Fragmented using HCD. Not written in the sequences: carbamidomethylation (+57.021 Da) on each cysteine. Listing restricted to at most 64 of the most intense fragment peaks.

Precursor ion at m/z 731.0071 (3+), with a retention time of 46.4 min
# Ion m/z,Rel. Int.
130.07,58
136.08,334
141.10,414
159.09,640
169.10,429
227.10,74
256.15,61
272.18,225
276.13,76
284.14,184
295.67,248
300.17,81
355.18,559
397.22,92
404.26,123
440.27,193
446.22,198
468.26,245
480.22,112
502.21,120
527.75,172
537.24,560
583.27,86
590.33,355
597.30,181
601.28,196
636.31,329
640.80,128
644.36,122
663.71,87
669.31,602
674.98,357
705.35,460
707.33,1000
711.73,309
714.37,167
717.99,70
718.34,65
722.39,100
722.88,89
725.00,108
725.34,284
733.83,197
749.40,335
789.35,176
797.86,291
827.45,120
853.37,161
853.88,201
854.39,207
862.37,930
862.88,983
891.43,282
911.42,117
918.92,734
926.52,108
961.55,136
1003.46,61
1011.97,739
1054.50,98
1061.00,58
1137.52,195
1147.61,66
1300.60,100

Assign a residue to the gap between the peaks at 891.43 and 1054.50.
A difference of 163.07 is observed; it matches tyrosine (Y), residue mass 163.06.

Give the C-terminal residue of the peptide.
It is lysine (K).

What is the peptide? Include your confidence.
APWIEQEGPEYWDGETRK
How sure: 99%
Could also be: nothing close

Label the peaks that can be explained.
y3 (404.26), y5 (590.33), y5++ (295.67), y6 (705.35), y7 (891.43), y7++ (446.22), y8 (1054.50), y8++ (527.75), y10++ (640.80), y11++ (669.31), y12++ (733.83), y13++ (797.86), y15++ (918.92), y16++ (1011.97), y16+++ (674.98), y17+++ (707.33), b2 (169.10), b3 (355.18), b4 (468.26), b5 (597.30), b8 (911.42), b10 (1137.52), b11 (1300.60), y9-H2O++ (583.27), y13-NH3++ (789.35), y14-H2O++ (853.37), y16-NH3++ (1003.46), a2 (141.10), a4 (440.27), prec-NH3+++ (725.34), internal-PE (227.10), internal-PW-CO (256.15), internal-WI-CO (272.18), internal-PW (284.14), internal-WI (300.17), internal-PWI (397.22), immonium Y (136.08), immonium W (159.09), y14-H2O++ iso1 (853.88)